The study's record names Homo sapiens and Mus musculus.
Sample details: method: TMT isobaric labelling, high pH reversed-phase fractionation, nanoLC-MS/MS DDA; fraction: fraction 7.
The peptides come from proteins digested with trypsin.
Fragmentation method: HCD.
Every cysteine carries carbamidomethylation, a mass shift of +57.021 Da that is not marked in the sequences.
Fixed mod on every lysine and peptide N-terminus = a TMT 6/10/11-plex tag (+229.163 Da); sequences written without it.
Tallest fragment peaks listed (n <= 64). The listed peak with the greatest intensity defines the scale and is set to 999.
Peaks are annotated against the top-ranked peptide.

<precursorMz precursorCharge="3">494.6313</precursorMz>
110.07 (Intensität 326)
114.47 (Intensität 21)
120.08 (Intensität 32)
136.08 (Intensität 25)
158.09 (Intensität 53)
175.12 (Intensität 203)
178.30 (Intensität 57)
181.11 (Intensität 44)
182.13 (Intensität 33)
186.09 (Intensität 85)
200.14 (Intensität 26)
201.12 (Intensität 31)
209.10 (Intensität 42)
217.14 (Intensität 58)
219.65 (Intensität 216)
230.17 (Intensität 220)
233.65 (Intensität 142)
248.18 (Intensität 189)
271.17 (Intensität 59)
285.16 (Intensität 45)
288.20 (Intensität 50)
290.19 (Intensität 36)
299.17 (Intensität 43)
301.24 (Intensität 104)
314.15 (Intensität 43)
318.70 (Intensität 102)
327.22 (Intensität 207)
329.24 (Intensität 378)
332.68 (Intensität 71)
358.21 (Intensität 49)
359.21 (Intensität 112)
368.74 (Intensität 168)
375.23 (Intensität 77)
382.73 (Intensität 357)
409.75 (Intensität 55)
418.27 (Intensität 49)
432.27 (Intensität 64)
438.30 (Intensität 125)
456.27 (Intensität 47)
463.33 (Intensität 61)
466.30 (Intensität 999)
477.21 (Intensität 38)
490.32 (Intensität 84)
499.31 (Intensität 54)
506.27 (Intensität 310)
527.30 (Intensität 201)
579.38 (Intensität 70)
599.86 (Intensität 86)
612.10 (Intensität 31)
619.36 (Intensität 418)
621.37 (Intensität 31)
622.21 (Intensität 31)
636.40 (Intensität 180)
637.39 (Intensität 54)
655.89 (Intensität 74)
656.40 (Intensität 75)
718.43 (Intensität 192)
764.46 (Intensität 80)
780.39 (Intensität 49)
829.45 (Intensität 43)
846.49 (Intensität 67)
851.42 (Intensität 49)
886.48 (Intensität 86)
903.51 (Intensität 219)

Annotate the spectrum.
175.12 → y1
288.20 → y2
375.23 → y3
506.27 → y4
619.36 → y5
718.43 → y6
846.49 → y7
903.51 → y8
329.24 → b1
466.30 → b2
233.65 → b2(2+)
579.38 → b3
290.19 → b3(2+)
636.40 → b4
318.70 → b4(2+)
764.46 → b5
382.73 → b5(2+)
432.27 → b6(2+)
158.09 → y1-NH3
271.17 → y2-NH3
358.21 → y3-NH3
829.45 → y7-NH3
886.48 → y8-NH3
301.24 → a1
438.30 → a2
186.09 → GQ internal
201.12 → SI internal
285.16 → GQV internal
299.17 → IGQ internal
110.07 → immonium H
230.17 → whole tag

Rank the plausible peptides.
VHIGQVIMSIR
Certainty: 0.99
Lower-ranked matches: none close

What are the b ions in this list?
b1, b2, b3, b4, b5 and b6.